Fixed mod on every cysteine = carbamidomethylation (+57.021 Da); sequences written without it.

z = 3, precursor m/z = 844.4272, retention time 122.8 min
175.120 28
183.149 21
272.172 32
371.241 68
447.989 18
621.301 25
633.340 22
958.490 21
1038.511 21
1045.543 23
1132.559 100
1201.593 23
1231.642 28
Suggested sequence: VAFSGFAPGFGYVVSSDPLFDVPR
Match confidence: probable, 90%
PTMs: none
Formula: C121H171N27O33
Precursor error: +2.6 ppm
Intensity explained: 85%
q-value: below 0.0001
Measured neutral mass: 2530.260 Da
Peaks accounted for: 175.120 -> y1 | 272.172 -> y2 | 371.241 -> y3 | 633.340 -> y5 | 958.490 -> y8 | 1038.511 -> b11 | 1045.543 -> y9 | 1132.559 -> y10 | 1201.593 -> b12 | 1231.642 -> y11

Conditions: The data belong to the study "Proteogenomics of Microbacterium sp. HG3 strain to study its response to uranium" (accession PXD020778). The biological source of the sample is Microbacterium sp. Experimental condition: strain: HG3. Enzyme: trypsin. Instrument used: Q Exactive HF.